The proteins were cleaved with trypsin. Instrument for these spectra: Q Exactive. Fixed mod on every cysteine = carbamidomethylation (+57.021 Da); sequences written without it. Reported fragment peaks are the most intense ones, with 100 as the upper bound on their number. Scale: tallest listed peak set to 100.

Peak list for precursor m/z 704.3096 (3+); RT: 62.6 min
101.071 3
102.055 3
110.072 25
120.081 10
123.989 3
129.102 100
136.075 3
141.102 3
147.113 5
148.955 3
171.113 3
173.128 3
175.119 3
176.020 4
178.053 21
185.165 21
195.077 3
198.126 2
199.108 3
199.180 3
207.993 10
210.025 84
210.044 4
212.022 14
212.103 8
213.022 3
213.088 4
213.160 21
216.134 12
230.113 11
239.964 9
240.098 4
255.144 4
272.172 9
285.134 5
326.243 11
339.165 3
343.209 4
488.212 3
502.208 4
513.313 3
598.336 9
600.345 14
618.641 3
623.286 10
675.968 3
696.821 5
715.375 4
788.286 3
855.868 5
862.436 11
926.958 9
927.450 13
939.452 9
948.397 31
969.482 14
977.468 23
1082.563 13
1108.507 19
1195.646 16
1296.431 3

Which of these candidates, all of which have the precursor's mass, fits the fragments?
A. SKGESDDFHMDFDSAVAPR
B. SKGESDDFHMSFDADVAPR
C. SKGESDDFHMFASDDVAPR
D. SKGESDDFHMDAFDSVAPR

A
The b and y ion matches total 14 for A, 10 for B, 10 for C and 11 for D.

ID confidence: almost certain
Assignments: 948.397: y17++, 110.072: H immonium, 977.468: y9, 1108.507: y10, 600.345: y6, 216.134: b2, 862.436: y8, 623.286: y11++, 120.081: F immonium, 272.172: y2, 696.821: y12++, 502.208: b9++, 715.375: y7, 343.209: y3, 255.144: b3-H2O, 199.108: b2-NH3, 175.119: y1, 513.313: y5, 102.055: E immonium, 198.126: b2-H2O